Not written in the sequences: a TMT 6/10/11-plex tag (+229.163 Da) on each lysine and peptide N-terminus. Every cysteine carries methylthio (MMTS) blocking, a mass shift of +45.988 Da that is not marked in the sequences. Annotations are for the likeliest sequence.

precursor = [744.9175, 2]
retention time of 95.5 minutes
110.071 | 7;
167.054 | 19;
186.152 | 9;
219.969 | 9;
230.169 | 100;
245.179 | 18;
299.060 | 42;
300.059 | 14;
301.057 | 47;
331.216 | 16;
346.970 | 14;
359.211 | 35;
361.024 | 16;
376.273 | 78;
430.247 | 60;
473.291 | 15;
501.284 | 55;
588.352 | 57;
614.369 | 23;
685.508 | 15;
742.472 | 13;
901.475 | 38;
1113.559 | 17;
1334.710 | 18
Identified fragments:
m/z 376.27: y1 +K
m/z 588.35: y3 +PD
m/z 359.21: b1 +E
m/z 430.25: b2 +A
m/z 501.28: b3 +A
m/z 614.37: b4 +L
m/z 901.48: b7 +ASE
m/z 1113.56: b9 +PD
m/z 331.22: a1
m/z 473.29: a3
m/z 230.17: cleaved tag
Possible sequences:
#1 EAALASEPDK (99%)
PTMs: only the fixed ones | Chemical formula: C59[13C]8H111N13[15N]2O22 | Calculated monoisotopic mass: 1487.8237 Da | Precursor mass error: -2.2 ppm | Explained intensity: 67% | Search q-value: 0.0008 | Protein match: Transmembrane protein 98 (Tmem98, Q91X86) | Position in protein: 202-211 | Taxon: Mus musculus | Observed mass: 1487.820 Da

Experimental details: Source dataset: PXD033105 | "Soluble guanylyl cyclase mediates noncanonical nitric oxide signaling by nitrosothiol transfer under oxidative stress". The study's record names Mus musculus and Rattus norvegicus. The digest was prepared with trypsin. Data were collected on Q Exactive HF.